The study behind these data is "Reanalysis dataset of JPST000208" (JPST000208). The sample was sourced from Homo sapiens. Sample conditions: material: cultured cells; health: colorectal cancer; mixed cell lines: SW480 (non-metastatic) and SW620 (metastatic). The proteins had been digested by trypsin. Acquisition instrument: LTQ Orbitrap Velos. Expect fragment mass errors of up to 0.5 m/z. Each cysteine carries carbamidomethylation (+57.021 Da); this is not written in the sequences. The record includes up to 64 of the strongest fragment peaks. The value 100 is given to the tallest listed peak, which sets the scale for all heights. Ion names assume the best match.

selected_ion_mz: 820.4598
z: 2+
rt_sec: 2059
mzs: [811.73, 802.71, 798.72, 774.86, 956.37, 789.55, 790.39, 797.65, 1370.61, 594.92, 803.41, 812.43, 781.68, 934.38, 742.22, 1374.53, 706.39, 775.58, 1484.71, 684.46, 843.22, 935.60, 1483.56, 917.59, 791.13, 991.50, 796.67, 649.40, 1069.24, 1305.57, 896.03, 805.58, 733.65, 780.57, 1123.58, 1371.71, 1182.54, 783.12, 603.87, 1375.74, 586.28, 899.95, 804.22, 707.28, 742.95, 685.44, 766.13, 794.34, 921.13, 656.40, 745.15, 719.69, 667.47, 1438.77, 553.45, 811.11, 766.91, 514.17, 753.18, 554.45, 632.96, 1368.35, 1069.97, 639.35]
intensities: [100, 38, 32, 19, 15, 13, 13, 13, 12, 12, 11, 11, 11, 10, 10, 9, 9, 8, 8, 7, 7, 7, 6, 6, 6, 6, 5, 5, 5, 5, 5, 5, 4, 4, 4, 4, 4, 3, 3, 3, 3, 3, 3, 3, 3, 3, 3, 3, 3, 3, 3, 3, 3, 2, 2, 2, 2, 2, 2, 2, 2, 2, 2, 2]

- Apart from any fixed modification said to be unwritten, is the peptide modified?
  No modifications to list.

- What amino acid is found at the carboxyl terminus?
  Arginine, i.e. R.

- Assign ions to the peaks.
  649.40: y(6)+ | 706.39: y(7)+ +G | 843.22: y(8)+ +H | 956.37: y(9)+ +L | 1182.54: y(11)+ +LI | 1370.61: y(13)+ +ST | 1483.56: y(14)+ +L | 742.22: y(14)++ | 684.46: b(6)+ | 797.65: b(7)+ +L | 934.38: b(8)+ +H | 991.50: b(9)+ +G | 1305.57: b(13)+ | 667.47: b(6)-NH3+ | 917.59: b(8)-NH3+ | 594.92: b(12)-H2O++ | 656.40: a(6)+ | 811.73: parent-H2O++ | 812.43: parent-NH3++ | 685.44: b(6)+ isotope | 707.28: y(7)+ isotope | 1371.71: y(13)+ isotope

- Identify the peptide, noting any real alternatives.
  RLSTLILHGGGTVCR
Conf.: very high
Could also be: -

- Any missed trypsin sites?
  The count is 1, after R1.

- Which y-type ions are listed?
  y6, y7, y8, y9, y11, y13 and y14.